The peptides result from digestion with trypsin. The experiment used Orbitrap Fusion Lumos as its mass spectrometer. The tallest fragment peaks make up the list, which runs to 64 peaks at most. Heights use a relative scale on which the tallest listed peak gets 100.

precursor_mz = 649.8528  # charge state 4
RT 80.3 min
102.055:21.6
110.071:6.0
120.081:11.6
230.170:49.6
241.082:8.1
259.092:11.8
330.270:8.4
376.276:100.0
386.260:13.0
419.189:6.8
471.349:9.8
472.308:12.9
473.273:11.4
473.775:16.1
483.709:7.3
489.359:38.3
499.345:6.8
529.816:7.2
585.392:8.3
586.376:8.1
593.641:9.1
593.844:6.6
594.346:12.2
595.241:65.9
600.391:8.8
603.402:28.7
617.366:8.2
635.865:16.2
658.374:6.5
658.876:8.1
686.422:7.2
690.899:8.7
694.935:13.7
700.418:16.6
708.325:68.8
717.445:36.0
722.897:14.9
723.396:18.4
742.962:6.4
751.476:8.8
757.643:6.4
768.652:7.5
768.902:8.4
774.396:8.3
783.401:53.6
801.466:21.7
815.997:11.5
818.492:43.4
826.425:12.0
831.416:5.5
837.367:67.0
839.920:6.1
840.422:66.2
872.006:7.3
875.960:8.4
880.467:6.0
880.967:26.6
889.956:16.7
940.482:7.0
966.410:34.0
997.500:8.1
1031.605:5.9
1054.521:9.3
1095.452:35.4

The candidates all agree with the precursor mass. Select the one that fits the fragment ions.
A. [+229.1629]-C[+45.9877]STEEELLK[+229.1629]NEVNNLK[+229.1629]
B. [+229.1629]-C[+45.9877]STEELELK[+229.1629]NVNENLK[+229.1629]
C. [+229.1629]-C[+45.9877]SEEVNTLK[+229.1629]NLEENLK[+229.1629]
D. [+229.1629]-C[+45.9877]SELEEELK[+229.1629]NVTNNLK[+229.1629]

Answer: D
Counting the matched b and y ions gives 9 for A, 8 for B, 6 for C and 20 for D.

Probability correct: 0.99
Matched peaks: 376.276 -> y(1), 489.359 -> y(2), 603.402 -> y(3), 717.445 -> y(4), 818.492 -> y(5), 1031.605 -> y(7), 694.935 -> y(8)^2, 751.476 -> y(9)^2, 815.997 -> y(10)^2, 595.241 -> b(3), 708.325 -> b(4), 837.367 -> b(5), 966.410 -> b(6), 1095.452 -> b(7), 783.401 -> b(9)^2, 840.422 -> b(10)^2, 889.956 -> b(11)^2, 940.482 -> b(12)^2, 997.500 -> b(13)^2, 1054.521 -> b(14)^2, 471.349 -> y(2)-H2O, 585.392 -> y(3)-H2O, 586.376 -> y(3)-NH3, 700.418 -> y(4)-NH3, 801.466 -> y(5)-NH3, 686.422 -> y(8)-NH3^2, 742.962 -> y(9)-NH3^2, 872.006 -> y(11)-NH3^2, 774.396 -> b(9)-H2O^2, 831.416 -> b(10)-H2O^2, 241.082 -> internal-EE-H2O, 259.092 -> internal-EE, 472.308 -> internal-K[+229.1629]N, 600.391 -> internal-ELK[+229.1629], 102.055 -> Imm-E, 230.170 -> intact tag